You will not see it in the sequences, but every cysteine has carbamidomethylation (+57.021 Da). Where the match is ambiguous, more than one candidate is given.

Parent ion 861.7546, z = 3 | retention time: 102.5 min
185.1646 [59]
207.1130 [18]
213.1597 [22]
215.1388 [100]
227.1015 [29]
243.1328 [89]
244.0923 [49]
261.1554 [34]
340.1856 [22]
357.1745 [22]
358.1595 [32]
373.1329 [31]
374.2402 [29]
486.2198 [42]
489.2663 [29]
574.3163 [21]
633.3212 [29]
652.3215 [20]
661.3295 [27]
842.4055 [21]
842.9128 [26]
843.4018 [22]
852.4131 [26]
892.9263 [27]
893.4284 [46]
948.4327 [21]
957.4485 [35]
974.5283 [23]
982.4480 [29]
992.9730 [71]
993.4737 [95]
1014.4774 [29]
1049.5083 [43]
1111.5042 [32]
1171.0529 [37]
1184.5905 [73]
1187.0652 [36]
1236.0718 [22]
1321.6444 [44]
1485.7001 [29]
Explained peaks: 261.16: y2+ +NK | 374.24: y3+ +L | 489.27: y4+ +N(deam) | 652.32: y5+ +Y | 1014.48: y8+ +NTF | 1184.59: y10+ +GI | 1321.64: y11+ +H | 661.33: y11++ | 957.45: y16++ | 992.97: y17++ +A | 1049.51: y18++ +L | 1171.05: y20++ +DQ | 243.13: b2+ +IE | 358.16: b3+ +D | 486.22: b4+ +Q | 842.41: b15++ | 892.93: b16++ +T | 948.43: y16-H2O++ | 215.14: a2+ | 244.09: internal-DQ | 357.17: internal-DQL | 373.13: internal-EDQ | 842.91: b15++ isotope | 893.43: b16++ isotope | 993.47: y17++ isotope
Assignment: IEDQLAETAQYHGINTFYN(deam)LNK 0.98
Mods: deamidation on N19; Elemental formula: C115H171N29O39; Calculated mass: 2582.2289 Da; Cleavages seen: 14 of 21; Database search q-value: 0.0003; Organism: Bacillus atrophaeus; Observed mass: 2582.242 Da

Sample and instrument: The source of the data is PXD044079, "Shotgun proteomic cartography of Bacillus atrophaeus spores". The sample was taken from Bacillus atrophaeus ATCC 9372. Shotgun proteomics was used to catalogue the proteome of Bacillus atrophaeus spores, a biological indicator used to test decontamination procedures. Four spore protein samples were analysed. The sample: strain: ATCC 9372; material: spores; extract: SDS-PAGE single band, trypsin digest. Protease used: trypsin. The instrument used was Q Exactive HF.